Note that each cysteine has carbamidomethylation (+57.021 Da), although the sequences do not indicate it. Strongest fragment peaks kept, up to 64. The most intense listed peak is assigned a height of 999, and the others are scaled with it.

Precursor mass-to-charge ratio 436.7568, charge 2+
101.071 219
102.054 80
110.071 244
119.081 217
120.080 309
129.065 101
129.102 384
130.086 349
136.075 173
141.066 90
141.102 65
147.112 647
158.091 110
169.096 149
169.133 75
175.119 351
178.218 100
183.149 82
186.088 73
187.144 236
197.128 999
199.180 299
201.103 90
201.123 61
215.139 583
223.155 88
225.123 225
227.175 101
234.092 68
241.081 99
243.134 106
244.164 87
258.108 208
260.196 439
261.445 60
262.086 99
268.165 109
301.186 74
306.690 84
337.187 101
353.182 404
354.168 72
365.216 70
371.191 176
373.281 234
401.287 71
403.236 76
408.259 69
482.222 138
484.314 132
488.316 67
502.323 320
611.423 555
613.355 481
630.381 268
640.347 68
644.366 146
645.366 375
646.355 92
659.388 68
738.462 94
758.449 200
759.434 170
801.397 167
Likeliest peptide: ELQELLK
Certainty: 85%
Also possible: none in contention
Modifications: none
Chemical formula: C39H69N9O13
Theoretical neutral mass: 871.5015 Da
Precursor mass error: -2.8 ppm
Annotated peaks:
101.071 219 immonium Q
102.054 80 a1
110.071 244 n/a
119.081 217 n/a
120.080 309 n/a
129.065 101 n/a
129.102 384 y1-H2O
130.086 349 y1-NH3
136.075 173 n/a
141.066 90 n/a
141.102 65 n/a
147.112 647 y1
158.091 110 n/a
169.096 149 n/a
169.133 75 n/a
175.119 351 n/a
178.218 100 n/a
183.149 82 n/a
186.088 73 n/a
187.144 236 n/a
197.128 999 n/a
199.180 299 n/a
201.103 90 n/a
201.123 61 n/a
215.139 583 a2
223.155 88 n/a
225.123 225 b2-H2O
227.175 101 n/a
234.092 68 n/a
241.081 99 n/a
243.134 106 b2
244.164 87 n/a
258.108 208 n/a
260.196 439 y2
261.445 60 n/a
262.086 99 n/a
268.165 109 n/a
301.186 74 n/a
306.690 84 y5-H2O++
337.187 101 n/a
353.182 404 b3-H2O
354.168 72 b3-NH3
365.216 70 n/a
371.191 176 b3
373.281 234 y3
401.287 71 n/a
403.236 76 n/a
408.259 69 n/a
482.222 138 b4-H2O
484.314 132 y4-H2O
488.316 67 n/a
502.323 320 y4
611.423 555 n/a
613.355 481 y5-NH3
630.381 268 y5
640.347 68 n/a
644.366 146 n/a
645.366 375 n/a
646.355 92 n/a
659.388 68 n/a
738.462 94 n/a
758.449 200 n/a
759.434 170 n/a
801.397 167 n/a

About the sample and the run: Organism of origin: Homo sapiens. Sample conditions: material: retinal pigment epithelium, organelle-enriched fraction; clinical group: no AMD (Minnesota Grading System stage 1). Digested with trypsin. Note that the instrument was Orbitrap Fusion Lumos.